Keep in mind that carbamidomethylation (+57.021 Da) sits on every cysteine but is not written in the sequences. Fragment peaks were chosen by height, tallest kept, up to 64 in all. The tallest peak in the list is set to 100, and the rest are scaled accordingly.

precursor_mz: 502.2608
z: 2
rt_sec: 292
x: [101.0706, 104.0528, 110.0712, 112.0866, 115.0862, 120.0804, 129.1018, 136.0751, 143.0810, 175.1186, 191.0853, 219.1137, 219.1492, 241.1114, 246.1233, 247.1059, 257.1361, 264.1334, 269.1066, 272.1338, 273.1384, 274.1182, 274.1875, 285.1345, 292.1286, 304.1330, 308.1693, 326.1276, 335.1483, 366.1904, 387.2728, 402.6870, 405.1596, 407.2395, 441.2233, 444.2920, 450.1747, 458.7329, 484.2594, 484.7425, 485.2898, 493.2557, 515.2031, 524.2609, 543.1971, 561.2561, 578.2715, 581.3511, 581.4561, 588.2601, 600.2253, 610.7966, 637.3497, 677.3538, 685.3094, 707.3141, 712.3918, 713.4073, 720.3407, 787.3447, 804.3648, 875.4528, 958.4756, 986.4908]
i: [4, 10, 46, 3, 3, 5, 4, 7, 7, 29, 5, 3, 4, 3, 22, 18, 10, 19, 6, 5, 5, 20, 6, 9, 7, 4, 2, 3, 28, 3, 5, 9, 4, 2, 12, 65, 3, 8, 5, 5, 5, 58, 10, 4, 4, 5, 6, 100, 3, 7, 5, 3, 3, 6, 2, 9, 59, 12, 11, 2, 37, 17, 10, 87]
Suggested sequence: QYMHGIVR
Estimated confidence: 99%
Modifications: none | Elemental formula: C44H70N14O11S | Precursor mass error: +0.1 ppm | Observed mass: 1002.507 Da | Residues whose order the peaks leave open: none
Peak labels:
ion	m/z
y5	581.3511
y4	444.2920
y6	712.3918
p-H2O^2	493.2557
immonium H	110.0712
y1	175.1186
b2-H2O	274.1182
a2	264.1334
y7	875.4528
immonium M	104.0528
b2	292.1286
immonium Y	136.0751
y2	274.1875
int MH	269.1066
y3	387.2728
b5-NH3	600.2253
a1	101.0706
b4-NH3	543.1971
b3-H2O	405.1596
int MH-CO	241.1114
immonium R-NH3	112.0866
int MHG	326.1276
int HGIV	407.2395
int HGI	308.1693

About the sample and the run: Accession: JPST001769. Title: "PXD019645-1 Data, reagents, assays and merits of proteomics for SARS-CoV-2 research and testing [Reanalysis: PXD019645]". The proteins underwent trypsin digestion. The instrument was Orbitrap Fusion Lumos.